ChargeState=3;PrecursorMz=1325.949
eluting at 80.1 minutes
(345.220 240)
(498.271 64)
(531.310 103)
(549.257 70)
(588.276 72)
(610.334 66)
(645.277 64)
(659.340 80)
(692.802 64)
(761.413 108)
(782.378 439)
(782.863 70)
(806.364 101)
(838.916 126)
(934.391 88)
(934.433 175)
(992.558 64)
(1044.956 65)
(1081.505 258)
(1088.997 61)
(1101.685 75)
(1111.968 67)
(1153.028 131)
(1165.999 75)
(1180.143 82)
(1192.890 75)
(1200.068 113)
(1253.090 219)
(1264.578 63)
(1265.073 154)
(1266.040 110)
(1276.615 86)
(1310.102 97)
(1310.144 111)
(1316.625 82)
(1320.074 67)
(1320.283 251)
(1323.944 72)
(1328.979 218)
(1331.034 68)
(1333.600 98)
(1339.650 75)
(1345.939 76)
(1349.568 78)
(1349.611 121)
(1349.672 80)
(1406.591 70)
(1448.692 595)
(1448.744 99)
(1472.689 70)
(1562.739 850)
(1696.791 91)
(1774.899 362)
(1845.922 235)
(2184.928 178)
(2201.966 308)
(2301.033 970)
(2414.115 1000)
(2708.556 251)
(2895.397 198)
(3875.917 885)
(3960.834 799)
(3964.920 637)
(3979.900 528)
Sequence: NGITSDAFQFYNLGQSEEEAVINPANQDYTQWGLR
Conf.: strong, 90%
Could also be: none
Modified residues: none
Explained intensity: 46%
Backbone bonds with an ion: 11 of 34
From protein: TonB-linked outer membrane protein, SusC/RagA family (SAMN05444388_11739, A0A1M5VFT2)
Position in protein: 526-560
Taxon: Flavobacterium johnsoniae
Observed mass: 3974.825 Da
Peak labels: 345.220 y3, 531.310 y4, 806.364 b8, 934.433 b9, 1081.505 b10, 1253.090 y22++, 1320.283 precursor-NH3+++, 1448.692 y12, 1562.739 y13, 1774.899 y15, 1845.922 y16, 2184.928 b20-NH3, 2201.966 b20, 2301.033 b21, 2414.115 b22, 2895.397 y25

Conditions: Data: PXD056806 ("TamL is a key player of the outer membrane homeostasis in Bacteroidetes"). Sample: Flavobacterium johnsoniae. Conditions of this sample: medium: CYE medium. The protein sample was treated with trypsin for digestion. Recorded on timsTOF Pro.